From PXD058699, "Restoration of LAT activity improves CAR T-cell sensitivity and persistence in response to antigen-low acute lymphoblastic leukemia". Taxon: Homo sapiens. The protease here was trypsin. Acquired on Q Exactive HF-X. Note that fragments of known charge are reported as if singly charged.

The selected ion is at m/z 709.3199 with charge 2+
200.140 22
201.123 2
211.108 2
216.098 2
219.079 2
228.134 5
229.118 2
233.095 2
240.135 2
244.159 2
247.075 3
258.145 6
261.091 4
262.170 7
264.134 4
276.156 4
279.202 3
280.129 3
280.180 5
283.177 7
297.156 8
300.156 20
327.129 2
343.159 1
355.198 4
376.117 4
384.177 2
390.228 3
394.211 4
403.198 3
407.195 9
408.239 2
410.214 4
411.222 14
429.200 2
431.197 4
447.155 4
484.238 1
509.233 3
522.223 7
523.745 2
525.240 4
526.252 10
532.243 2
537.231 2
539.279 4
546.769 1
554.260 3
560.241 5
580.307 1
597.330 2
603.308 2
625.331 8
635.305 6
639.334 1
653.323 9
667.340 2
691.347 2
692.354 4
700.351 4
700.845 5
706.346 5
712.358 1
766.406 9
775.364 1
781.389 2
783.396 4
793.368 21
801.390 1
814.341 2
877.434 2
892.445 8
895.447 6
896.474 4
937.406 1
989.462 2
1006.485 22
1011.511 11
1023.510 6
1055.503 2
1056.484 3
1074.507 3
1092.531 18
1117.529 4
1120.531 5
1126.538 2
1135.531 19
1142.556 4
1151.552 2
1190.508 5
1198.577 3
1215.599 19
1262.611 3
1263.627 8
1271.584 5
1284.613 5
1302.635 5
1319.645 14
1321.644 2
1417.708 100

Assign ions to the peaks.
y8-NH3 = 1006.485; a2 = 200.140; y9-H3PO4 = 1092.531; y6 = 766.406; y5 = 653.323; b3-H3PO4 = 297.156; y2-NH3 = 262.170; y8 = 1023.510; y7 = 895.447; b2 = 228.134; y9 = 1190.508; y4 = 539.279; b5-H3PO4 = 554.260; y3-H2O = 390.228; y7-H2O = 877.434; b7-H3PO4 = 781.389; b6-H3PO4 = 667.340; b2-NH3 = 211.108; y3 = 408.239; y10-H3PO4^2 = 603.308; y9-H3PO4^2 = 546.769

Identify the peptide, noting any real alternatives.
NIS[Phospho]QELNMEQK[Label:2H(4)] 99%